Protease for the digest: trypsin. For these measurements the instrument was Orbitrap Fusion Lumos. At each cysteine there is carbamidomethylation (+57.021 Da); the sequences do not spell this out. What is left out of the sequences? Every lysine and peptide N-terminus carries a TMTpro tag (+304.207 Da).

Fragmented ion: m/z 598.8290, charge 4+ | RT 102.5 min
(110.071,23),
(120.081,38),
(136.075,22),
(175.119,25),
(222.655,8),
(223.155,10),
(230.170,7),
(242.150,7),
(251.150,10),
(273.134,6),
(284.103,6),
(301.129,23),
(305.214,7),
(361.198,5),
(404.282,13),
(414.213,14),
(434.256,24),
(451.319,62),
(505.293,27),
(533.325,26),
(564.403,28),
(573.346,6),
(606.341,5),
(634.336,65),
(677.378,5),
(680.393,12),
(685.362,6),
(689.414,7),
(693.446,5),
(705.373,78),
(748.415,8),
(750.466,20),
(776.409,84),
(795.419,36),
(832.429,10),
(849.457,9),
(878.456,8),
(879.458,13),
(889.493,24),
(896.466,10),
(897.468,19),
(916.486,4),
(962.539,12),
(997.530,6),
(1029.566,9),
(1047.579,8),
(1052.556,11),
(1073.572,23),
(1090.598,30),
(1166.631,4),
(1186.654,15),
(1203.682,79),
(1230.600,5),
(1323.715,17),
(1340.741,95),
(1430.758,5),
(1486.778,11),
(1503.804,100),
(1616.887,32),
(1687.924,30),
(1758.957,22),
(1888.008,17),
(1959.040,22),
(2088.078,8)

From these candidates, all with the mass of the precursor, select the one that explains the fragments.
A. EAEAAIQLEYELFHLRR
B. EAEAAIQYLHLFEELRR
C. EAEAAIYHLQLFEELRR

Option: C; peptide: EAEAAIYHLQLFEELRR. Matched ions (b and y): 14 for A, 18 for B and 22 for C.

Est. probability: 0.99
Peak annotations: 175.12 = y1, 222.66 = y3^2+, 573.35 = y4, 849.46 = y6, 962.54 = y7, 1090.60 = y8, 1203.68 = y9, 1340.74 = y10, 1503.80 = y11, 1616.89 = y12, 1687.92 = y13, 1758.96 = y14, 1888.01 = y15, 1959.04 = y16, 434.26 = b1, 505.29 = b2, 634.34 = b3, 705.37 = b4, 776.41 = b5, 889.49 = b6, 1052.56 = b7, 1430.76 = b10, 685.36 = y5-NH3, 832.43 = y6-NH3, 1073.57 = y8-NH3, 1186.65 = y9-NH3, 1323.72 = y10-NH3, 1486.78 = y11-NH3, 606.34 = a3, 677.38 = a4, 748.42 = a5, 223.16 = int. HL-CO, 242.15 = int. LQ, 251.15 = int. HL, 273.13 = int. YH-CO, 301.13 = int. YH, 414.21 = int. IYH, 110.07 = imm(H), 120.08 = imm(F), 136.08 = imm(Y), 305.21 = tag ion
Probable co-eluting peptide: VEFDTFGELK (3+, m/z 598.34): 451.32 = y1, 533.33 = b2, 564.40 = y2, 680.39 = b3, 693.45 = y3, 750.47 = y4, 795.42 = b4, 896.47 = b5